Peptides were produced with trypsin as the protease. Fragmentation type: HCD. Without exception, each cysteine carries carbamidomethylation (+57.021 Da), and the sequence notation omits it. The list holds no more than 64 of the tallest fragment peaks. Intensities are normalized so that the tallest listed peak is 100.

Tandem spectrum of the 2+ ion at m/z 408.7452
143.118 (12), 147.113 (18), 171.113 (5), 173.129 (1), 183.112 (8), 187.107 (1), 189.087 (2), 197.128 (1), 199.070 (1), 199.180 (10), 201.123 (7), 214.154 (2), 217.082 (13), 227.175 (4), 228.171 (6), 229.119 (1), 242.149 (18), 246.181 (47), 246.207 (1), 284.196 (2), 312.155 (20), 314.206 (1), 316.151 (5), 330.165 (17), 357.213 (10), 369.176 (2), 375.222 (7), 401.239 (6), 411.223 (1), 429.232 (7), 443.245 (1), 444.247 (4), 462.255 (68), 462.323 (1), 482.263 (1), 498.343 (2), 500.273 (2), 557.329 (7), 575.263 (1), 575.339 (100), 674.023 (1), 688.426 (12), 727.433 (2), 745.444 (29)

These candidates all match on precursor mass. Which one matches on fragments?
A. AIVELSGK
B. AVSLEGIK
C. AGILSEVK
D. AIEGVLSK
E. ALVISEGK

C, i.e. AGILSEVK. The b and y ion matches total 3 for A, 4 for B, 8 for C, 2 for D and 3 for E.

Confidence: confident, 99%
Marked peaks:
* 575.339 = y5+
* 462.255 = y4+
* 246.181 = y2+
* 745.444 = y7+
* 312.155 = int LSE-H2O
* 147.113 = y1+
* 242.149 = b3+
* 330.165 = int LSE
* 217.082 = int SE
* 143.118 = int GI-CO
* 688.426 = y6+
* 357.213 = y3-H2O+
* 199.180 = int IL-CO
* 183.112 = int LS-H2O
* 429.232 = int LSEV
* 557.329 = y5-H2O+
* 201.123 = int LS
* 375.222 = y3+
* 228.171 = y2-H2O+
* 316.151 = int SEV
* 171.113 = int GI
* 227.175 = int IL
* 444.247 = y4-H2O+
* 214.154 = a3+
* 284.196 = int GIL
* 727.433 = y7-H2O+
* 189.087 = int SE-CO
* 314.206 = int ILS
* 229.119 = int EV
* 173.129 = int LS-CO
* 199.070 = int SE-H2O